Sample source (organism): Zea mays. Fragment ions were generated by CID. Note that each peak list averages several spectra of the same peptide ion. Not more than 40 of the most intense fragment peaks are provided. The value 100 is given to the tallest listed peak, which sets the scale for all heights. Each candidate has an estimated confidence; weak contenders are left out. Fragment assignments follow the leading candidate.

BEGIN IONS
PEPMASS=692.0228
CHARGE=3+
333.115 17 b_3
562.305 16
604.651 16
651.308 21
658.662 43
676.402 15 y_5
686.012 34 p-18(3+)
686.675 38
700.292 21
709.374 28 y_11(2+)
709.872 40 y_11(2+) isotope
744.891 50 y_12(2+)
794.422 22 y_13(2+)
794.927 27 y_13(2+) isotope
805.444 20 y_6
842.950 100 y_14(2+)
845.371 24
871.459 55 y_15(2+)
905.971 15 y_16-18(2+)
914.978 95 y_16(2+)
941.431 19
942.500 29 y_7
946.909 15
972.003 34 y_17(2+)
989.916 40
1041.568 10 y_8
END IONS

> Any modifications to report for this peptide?
Modifications to report: none.

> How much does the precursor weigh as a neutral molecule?
It is 2073.047 Da, since (m/z − 1.00728) × 3 gives that value.

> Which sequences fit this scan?
MNSGPVATFQVHEYLRPK
Estimated probability: 99%
Not ruled out: -

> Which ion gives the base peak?
mz=842.950; ion=y_14(2+); description=the last 14 residues (PVATFQVHEYLRPK), charge 2+

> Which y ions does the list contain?
y5, y6, y7, y8, y11, y12, y13, y14, y15, y16 and y17.

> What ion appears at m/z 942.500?
m/z 942.500 is due to y_7, that is, the last 7 residues (HEYLRPK), charge 1+.